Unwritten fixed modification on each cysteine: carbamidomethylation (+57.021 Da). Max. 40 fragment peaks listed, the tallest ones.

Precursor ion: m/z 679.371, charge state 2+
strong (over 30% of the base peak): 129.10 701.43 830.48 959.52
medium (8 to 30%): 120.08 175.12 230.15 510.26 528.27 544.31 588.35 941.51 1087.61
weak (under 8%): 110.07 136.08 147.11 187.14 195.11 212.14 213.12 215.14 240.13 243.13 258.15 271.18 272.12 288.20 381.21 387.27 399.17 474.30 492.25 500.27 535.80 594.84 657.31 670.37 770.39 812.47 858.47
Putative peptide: (+42.01)-EVKEEVDLLNK (90%)
Intensity explained: 79%
Peaks accounted for:
y8	959.52
y1-H2O	129.10
y7	830.48
y6	701.43
y9^2	544.31
y9	1087.61
b4	528.27
b4-H2O	510.26
y8-H2O	941.51
internal KE-CO	230.15
b5	657.31
precursor-H2O^2	670.37
internal KE-H2O	240.13
y1	147.11
y7-H2O	812.47
b3-H2O	381.21
a4	500.27
internal KE	258.15
y9-NH3^2	535.80
a2	243.13

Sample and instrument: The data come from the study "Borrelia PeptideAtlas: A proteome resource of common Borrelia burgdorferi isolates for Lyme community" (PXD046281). The origin of the sample is Borreliella burgdorferi. Experimental condition: run type: fraction series; strain: B31-5A4; extract: total proteome, high pH reversed-phase fractionation; fraction: fraction 12.